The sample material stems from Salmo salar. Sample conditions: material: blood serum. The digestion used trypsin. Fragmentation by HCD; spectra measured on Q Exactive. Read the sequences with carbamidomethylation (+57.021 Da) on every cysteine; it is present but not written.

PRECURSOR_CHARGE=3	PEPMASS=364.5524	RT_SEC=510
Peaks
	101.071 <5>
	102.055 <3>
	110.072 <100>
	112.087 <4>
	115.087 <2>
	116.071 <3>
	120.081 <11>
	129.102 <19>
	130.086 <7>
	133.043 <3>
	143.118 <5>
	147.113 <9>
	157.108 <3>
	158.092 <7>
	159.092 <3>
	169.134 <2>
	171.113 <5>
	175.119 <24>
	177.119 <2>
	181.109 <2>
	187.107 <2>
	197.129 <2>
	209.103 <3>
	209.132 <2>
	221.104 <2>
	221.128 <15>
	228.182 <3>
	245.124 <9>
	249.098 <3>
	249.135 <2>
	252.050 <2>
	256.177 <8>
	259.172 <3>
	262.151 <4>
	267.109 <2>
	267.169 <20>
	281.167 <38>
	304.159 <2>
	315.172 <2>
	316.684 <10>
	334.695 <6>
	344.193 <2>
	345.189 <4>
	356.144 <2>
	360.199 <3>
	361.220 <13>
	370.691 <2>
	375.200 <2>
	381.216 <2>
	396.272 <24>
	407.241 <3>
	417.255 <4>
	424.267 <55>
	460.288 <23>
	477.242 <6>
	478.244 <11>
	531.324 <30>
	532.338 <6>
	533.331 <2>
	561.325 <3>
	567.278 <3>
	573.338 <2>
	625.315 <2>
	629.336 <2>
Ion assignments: 175.12 [y1] | 262.15 [y2] | 361.22 [y3] | 460.29 [y4] | 531.32 [y5] | 334.70 [y6^2+] | 256.18 [b2] | 177.12 [b3^2+] | 424.27 [b4] | 561.33 [b5] | 281.17 [b5^2+] | 316.68 [b6^2+] | 157.11 [y1-H2O] | 158.09 [y1-NH3] | 245.12 [y2-NH3] | 344.19 [y3-NH3] | 120.08 [b2-NH3^2+] | 407.24 [b4-NH3] | 228.18 [a2] | 396.27 [a4] | 533.33 [a5] | 143.12 [AV-CO internal] | 169.13 [VP-CO internal] | 171.11 [AV internal] | 181.11 [AH-CO internal] | 187.11 [VS internal] | 197.13 [VP internal] | 209.10 [AH internal] | 110.07 [imm(H)] | 112.09 [imm(R-NH3)]
Suggested sequence: RVPAHAVVSR
Conf.: 99%
Mods: none; Chemical formula: C47H82N18O12; Calculated mass: 1090.6360 Da; Precursor error: -0.5 ppm; Explained intensity: 71%; Precursor neutral mass: 1090.635 Da; Specificity: one end was not made by the enzyme